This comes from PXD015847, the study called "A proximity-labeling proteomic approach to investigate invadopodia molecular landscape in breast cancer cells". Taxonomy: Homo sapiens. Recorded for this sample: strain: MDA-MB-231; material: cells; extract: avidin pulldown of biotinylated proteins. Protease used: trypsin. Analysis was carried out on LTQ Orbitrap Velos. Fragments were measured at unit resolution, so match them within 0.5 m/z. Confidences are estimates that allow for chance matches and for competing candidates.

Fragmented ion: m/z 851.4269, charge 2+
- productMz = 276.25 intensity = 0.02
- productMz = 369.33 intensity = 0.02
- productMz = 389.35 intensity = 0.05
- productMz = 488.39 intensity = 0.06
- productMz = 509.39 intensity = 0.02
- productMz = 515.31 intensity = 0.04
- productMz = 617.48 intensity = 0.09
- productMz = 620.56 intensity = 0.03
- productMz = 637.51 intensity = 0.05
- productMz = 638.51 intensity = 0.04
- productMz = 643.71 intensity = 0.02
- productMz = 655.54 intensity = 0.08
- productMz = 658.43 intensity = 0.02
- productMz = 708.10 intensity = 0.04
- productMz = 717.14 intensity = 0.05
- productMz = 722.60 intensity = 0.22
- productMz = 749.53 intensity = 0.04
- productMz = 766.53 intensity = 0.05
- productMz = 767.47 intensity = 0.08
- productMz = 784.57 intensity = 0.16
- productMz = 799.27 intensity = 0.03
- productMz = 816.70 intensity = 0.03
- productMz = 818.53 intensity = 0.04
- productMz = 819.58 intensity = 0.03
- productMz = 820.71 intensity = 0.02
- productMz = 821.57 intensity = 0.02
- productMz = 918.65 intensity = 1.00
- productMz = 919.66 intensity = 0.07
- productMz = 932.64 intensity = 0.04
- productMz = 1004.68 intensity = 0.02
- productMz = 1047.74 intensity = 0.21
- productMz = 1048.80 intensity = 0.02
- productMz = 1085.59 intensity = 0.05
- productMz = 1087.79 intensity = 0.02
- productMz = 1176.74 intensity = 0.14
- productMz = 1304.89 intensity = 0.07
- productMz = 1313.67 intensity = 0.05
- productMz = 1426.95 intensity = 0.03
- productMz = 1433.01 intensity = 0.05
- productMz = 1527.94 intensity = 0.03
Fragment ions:
y2: 276.25
y3: 389.35
y4: 488.39
y5: 617.48
y8: 918.65
y9: 1047.74
y10: 1176.74
y11: 1304.89
y12: 1433.01
y12^2+: 717.14
b5: 655.54
b6: 784.57
b9: 1085.59
b11: 1313.67
b12: 1426.95
b13: 1527.94
b4-17: 509.39
b5-18: 637.51
b6-18: 766.53
b6-17: 767.47
y8 isotope: 919.66
y9 isotope: 1048.80
First choice: [Acetyl]-INQQEEPGFEVITR
Certainty: 0.65
Measured neutral mass: 1700.839 Da